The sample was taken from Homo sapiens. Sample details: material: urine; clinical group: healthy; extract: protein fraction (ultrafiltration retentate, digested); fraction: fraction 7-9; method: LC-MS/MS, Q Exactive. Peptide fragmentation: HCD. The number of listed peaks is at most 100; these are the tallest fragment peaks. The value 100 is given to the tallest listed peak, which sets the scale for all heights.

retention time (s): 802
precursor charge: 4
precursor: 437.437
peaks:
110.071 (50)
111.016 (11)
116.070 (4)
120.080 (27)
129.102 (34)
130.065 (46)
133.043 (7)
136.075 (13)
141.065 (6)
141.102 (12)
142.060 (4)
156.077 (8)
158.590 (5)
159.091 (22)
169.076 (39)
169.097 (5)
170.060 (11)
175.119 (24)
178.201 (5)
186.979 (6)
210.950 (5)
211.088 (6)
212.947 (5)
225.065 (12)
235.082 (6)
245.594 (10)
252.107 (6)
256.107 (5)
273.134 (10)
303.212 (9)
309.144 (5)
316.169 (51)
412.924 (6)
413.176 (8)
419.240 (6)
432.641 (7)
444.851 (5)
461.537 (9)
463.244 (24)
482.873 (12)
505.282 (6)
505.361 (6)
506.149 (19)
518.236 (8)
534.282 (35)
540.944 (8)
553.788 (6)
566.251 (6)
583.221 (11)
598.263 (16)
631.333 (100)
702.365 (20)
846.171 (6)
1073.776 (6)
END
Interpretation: NWNHC(cam)GEM(ox)APAC(cam)KR
Conf.: confident
Molecular formula: C70H107N25O22S3
Intensity explained: 53%
Bond coverage: 10 of 13
Species: Homo sapiens
Neutral mass: 1745.719 Da
Fragment ions: 110.071 imm H; 133.043 imm C(cam); 141.102 internal-AP-CO; 159.091 imm W; 169.097 internal-AP; 175.119 y1; 252.107 internal-NH; 273.134 a2; 303.212 y2; 316.169 y5++; 444.851 y11+++; 463.244 y3; 482.873 y12+++; 518.236 y9++; 534.282 y4; 566.251 y10-CH4SO++; 598.263 y10++; 631.333 y5; 702.365 y6